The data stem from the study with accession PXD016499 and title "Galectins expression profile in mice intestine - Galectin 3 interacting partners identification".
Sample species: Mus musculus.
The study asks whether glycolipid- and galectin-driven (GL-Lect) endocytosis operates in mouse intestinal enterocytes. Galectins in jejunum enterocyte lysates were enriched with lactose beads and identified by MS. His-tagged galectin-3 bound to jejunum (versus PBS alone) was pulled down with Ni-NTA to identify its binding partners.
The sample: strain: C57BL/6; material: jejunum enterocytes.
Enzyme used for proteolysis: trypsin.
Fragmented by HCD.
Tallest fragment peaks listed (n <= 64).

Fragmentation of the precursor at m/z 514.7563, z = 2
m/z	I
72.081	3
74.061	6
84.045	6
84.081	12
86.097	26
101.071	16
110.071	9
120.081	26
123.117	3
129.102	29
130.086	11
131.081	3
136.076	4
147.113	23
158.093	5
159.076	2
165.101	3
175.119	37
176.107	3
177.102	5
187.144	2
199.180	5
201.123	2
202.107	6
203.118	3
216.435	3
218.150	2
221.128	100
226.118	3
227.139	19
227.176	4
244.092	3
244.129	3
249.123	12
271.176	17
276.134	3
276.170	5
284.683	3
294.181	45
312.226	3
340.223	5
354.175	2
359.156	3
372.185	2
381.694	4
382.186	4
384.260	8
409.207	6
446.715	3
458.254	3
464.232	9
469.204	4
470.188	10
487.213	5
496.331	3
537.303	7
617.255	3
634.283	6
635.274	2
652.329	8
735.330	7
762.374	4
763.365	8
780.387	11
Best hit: TFQDKDFK 0.99
Mods: none; Formula: C47H69N11O15; Calculated mass: 1027.4975 Da; Precursor mass error: +0.6 ppm; Share of listed intensity explained: 63%; Bonds covered: 7 of 7; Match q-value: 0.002; Measured neutral mass: 1027.498 Da; Termini: one end was not made by the enzyme
Peak assignments: a1 (74.06); immonium Q-NH3 (84.05); immonium K-NH3 (84.08); immonium Q (101.07); immonium F (120.08); y1-H2O (129.10); y1-NH3 (130.09); y1 (147.11); a2 (221.13); int(QD) (244.09); int(DK) (244.13); b2 (249.12); int(FQ) (276.13); y2-H2O (276.17); y2 (294.18); int(DKD) (359.16); int(QDK) (372.19); y6-H2O 2+ (381.69); y6-NH3 2+ (382.19); y3 (409.21); y7 2+ (464.23); int(QDKD) (487.21); y4 (537.30); y5 (652.33); b6 (735.33); y6-H2O (762.37); y6-NH3 (763.37); y6 (780.39)